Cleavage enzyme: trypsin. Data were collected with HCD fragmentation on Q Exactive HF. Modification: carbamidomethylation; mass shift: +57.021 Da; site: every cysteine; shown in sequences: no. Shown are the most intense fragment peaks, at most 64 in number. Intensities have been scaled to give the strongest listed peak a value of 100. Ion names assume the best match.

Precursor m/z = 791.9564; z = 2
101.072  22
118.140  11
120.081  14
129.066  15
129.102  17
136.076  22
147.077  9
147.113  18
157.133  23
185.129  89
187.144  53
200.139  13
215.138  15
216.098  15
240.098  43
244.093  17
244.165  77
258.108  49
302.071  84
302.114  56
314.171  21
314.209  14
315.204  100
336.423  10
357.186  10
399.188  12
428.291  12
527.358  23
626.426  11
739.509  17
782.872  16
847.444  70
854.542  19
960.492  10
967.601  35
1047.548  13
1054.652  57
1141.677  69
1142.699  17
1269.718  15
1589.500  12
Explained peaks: {"147.113": "y1 +K", "244.165": "y2 +P", "315.204": "y3 +A", "527.358": "y5 +LV", "626.426": "y6 +V", "739.509": "y7 +L", "854.542": "y8 +D", "1054.652": "y10 +SL", "1141.677": "y11 +S", "185.129": "b2 +LA", "314.171": "b3 +E", "129.102": "y1-H2O", "157.133": "a2", "216.098": "int QS", "240.098": "int EQ-H2O", "258.108": "int EQ", "101.072": "imm Q"}
ID: LAEQSSLDLVLVAPK, probability 99%
Mods: none
Theoretical neutral mass: 1581.8978 Da
Explained intensity: 55%
Order not shown by the fragments: L1-A2, S6-L7, L11-V12